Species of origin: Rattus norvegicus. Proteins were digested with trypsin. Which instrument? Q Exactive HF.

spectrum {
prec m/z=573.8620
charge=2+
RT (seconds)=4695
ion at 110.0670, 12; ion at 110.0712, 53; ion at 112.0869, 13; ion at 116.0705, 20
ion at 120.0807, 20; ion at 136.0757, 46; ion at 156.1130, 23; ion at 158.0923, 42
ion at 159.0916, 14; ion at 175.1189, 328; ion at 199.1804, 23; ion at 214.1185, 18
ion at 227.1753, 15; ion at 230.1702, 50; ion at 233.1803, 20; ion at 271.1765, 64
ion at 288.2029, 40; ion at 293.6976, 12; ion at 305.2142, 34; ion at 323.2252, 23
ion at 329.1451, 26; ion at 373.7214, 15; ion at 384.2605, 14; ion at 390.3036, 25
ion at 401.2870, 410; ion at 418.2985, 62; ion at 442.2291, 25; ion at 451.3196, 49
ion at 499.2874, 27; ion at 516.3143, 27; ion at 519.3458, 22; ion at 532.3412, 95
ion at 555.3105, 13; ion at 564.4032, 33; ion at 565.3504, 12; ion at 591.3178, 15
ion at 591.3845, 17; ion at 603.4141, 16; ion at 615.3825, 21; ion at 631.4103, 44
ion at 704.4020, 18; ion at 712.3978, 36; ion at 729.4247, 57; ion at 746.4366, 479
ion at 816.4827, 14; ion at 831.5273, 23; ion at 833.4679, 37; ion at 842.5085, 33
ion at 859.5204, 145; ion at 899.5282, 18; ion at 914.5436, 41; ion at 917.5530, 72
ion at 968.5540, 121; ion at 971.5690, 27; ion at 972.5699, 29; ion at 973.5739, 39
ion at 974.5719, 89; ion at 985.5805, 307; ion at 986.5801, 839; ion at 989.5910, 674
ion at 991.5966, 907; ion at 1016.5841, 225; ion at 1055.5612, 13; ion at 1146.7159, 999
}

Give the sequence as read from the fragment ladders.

The precursor at m/z 573.8620, charge 2+, has a neutral mass of 1145.709 Da.

The y ladder begins at 19.018 (water plus a proton) and is read from the C-terminus:
y1 175.1189: +156.1011 = R
y2 288.2029: +113.0840 = L/I
y3 401.2870: +113.0841 = L/I
y4 516.3143: +115.0273 = D
y5 615.3825: +99.0682 = V
y6 729.4247: +114.0422 = N
From the last y ion to the whole peptide (MH+): 417.29 = L/I with the terminal +304.21

With a proton (1.007) as the starting point, the b ladder from the N-terminus reads:
b1 418.2985: +417.2912 = L/I with the terminal +304.21
b2 532.3412: +114.0427 = N
b3 631.4103: +99.0691 = V
b4 746.4366: +115.0263 = D
b5 859.5204: +113.0838 = L/I
From the final b ion to the full peptide (MH+, water subtracted): 269.19 = tentatively L/I + R, order unknown

With a calculated mass of 1145.709 Da, [TMTpro]-LNVDIIR is the matched peptide. Caveat: nothing in these steps tells L from I.

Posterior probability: 0.99
Peak identities: 1146.7159 [p], 746.4366 [b(4)], 401.2870 [y(3)], 175.1189 [y(1)], 859.5204 [b(5)], 532.3412 [b(2)], 271.1765 [y(2)-NH3], 418.2985 [b(1)], 729.4247 [y(6)], 631.4103 [b(3)], 158.0923 [y(1)-NH3], 288.2029 [y(2)], 712.3978 [y(6)-NH3], 305.2142 [tag ion], 516.3143 [y(4)], 499.2874 [y(4)-NH3], 329.1451 [int(NVD)], 390.3036 [a(1)], 442.2291 [int(NVDI)], 831.5273 [a(5)], 615.3825 [y(5)], 603.4141 [a(3)], 384.2605 [y(3)-NH3], 112.0869 [imm. R-NH3], 565.3504 [p-NH3++]